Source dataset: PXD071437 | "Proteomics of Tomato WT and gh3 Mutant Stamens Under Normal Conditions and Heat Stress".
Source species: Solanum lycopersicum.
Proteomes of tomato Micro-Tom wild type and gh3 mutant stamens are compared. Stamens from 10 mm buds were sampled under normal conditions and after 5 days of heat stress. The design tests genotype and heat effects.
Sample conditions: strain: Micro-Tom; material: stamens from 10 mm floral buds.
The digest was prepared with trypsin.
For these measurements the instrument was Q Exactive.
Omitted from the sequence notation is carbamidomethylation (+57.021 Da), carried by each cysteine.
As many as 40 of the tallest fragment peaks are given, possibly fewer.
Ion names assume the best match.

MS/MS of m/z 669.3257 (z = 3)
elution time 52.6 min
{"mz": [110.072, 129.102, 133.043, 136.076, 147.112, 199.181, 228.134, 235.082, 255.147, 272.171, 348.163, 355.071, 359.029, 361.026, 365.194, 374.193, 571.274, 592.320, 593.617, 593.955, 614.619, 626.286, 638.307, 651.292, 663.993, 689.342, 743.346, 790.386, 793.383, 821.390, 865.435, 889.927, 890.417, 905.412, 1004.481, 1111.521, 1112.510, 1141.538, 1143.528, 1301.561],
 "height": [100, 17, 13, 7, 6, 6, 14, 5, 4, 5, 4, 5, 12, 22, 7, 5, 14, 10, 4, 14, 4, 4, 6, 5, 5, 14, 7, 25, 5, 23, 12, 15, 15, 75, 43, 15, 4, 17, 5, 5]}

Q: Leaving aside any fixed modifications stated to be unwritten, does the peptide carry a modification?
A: No modifications to list.

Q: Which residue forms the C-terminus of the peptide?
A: Residue: arginine (R).

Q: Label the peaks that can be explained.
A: 272.171 is y2; 689.342 is y6; 790.386 is y7; 905.412 is y8; 1004.481 is y9; 1141.538 is y10; 571.274 is y10++; 1301.561 is y11; 651.292 is y11++; 743.346 is y13++; 821.390 is y15++; 889.927 is y16++; 593.617 is y16+++; 228.134 is b2; 365.194 is b3; 592.320 is b6; 865.435 is b8; 255.147 is y2-NH3; 348.163 is b3-NH3; 110.072 is imm. H; 133.043 is imm. C(cam)

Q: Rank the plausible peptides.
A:
1. INHGVAICHVDTSSWGPR (0.99)